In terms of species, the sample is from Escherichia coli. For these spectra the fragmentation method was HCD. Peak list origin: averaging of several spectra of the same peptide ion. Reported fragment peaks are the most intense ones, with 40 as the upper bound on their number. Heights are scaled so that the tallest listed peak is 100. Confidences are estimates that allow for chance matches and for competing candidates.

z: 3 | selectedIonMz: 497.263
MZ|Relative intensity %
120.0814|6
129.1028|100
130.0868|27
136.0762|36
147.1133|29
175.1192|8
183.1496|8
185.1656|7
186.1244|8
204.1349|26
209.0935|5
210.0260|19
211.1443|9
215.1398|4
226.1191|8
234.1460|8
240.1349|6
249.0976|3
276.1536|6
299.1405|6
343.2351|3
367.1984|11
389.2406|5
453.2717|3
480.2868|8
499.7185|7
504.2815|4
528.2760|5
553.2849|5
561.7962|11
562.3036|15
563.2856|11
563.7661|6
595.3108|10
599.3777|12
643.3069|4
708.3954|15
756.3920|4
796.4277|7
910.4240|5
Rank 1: LKEC[Carbamidomethyl]CEKPLLEK
Confidence: fairly confident
Modifications: carbamidomethylation on C4
Chemical formula: C64H112N16O20S2
Calculated mass: 1488.7680 Da
Intensity explained: 38%
Backbone bonds with an ion: 4 of 11
Identified fragments: {"y1-H2O": 129.1028, "y1": 147.1133, "y1-NH3": 130.0868, "y5": 599.3777, "y2": 276.1536, "y3": 389.2406, "a3": 343.2351}